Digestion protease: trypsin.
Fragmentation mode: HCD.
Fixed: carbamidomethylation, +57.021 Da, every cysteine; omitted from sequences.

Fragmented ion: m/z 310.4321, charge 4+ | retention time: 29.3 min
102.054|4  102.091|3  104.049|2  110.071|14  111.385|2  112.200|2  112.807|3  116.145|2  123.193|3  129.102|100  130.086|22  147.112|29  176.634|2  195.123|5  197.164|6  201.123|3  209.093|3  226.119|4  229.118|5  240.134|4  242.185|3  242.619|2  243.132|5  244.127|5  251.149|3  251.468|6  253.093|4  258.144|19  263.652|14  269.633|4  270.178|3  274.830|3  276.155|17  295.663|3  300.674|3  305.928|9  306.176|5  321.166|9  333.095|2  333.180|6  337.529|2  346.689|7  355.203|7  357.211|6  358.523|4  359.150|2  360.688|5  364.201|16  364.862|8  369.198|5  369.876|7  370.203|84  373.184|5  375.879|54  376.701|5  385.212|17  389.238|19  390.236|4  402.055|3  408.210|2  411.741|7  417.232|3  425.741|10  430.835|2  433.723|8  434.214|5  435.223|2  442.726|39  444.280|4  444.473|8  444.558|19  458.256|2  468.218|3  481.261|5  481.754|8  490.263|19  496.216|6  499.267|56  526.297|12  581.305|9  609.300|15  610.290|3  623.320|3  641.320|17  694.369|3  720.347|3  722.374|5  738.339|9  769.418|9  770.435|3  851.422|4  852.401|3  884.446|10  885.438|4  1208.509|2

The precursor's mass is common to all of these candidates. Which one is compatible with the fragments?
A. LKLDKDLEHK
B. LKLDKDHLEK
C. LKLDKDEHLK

Best fit: B
Series b and y, matched ions: 14 for A, 18 for B and 15 for C.

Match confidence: 99%
Interpreted peaks: immonium E at 102.054, immonium H at 110.071, y1-H2O at 129.102, y1-NH3 at 130.086, y1 at 147.112, y3(2+) at 195.123, int(LD-CO) at 201.123, int(LD) at 229.118, b2 at 242.185, int(LE) at 243.132, int(DK) at 244.127, int(HL) at 251.149, int(DH) at 253.093, y2-H2O at 258.144, y4(2+) at 263.652, y2 at 276.155, prec-H2O(4+) at 305.928, prec-NH3(4+) at 306.176, y5(2+) at 321.166, y8(3+) at 333.180, b6(2+) at 357.211, y9(3+) at 375.879, y6-NH3(2+) at 376.701, y6(2+) at 385.212, y3 at 389.238, b7-NH3(2+) at 417.232, b7(2+) at 425.741, y7-H2O(2+) at 433.723, y7-NH3(2+) at 434.214, y7(2+) at 442.726, y8-H2O(2+) at 490.263, int(DKDH) at 496.216, y8(2+) at 499.267, y4 at 526.297, y5 at 641.320, y6 at 769.418, y7 at 884.446